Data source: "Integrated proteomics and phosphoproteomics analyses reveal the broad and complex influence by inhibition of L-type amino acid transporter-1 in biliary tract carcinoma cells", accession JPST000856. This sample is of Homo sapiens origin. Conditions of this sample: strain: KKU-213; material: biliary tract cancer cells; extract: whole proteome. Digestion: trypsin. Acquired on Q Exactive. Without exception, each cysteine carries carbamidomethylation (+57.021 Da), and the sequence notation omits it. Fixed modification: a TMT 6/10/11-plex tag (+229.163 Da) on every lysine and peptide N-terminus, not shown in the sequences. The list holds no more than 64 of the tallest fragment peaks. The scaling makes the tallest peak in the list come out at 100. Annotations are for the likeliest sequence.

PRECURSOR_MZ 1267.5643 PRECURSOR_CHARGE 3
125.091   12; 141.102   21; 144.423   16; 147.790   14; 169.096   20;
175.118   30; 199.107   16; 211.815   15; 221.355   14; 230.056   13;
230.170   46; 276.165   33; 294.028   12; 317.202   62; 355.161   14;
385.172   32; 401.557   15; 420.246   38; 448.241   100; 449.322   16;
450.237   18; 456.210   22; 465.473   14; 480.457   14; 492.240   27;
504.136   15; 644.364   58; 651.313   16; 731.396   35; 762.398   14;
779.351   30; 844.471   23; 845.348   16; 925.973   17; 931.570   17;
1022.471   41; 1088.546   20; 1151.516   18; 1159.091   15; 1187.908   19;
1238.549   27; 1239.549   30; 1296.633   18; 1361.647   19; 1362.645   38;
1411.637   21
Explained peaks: y1 = 175.118, y2 = 276.165, y4 = 492.240, y7 = 779.351, y10 = 1022.471, y11 = 1151.516, y12 = 1238.549, b1 = 317.202, b2 = 448.241, b4 = 644.364, b5 = 731.396, b6 = 844.471, b8 = 1088.546, b11 = 1361.647, a2 = 420.246, int. PA-CO = 141.102, int. PA = 169.096, int. PT = 199.107, int. GEPT = 385.172, int. PATDA = 456.210, tag ion = 230.170, y12 isotope = 1239.549
Proposed peptide: SMPVSLEDSGEPTSCPATDAETASEGSVESASETR (90%)
Mods: only the fixed ones; Error: -0.4 ppm; Explained intensity: 66%; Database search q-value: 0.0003; Protein match: Death-inducer obliterator 1 (DIDO1, Q9BTC0); Location: 88-122; Organism: Homo sapiens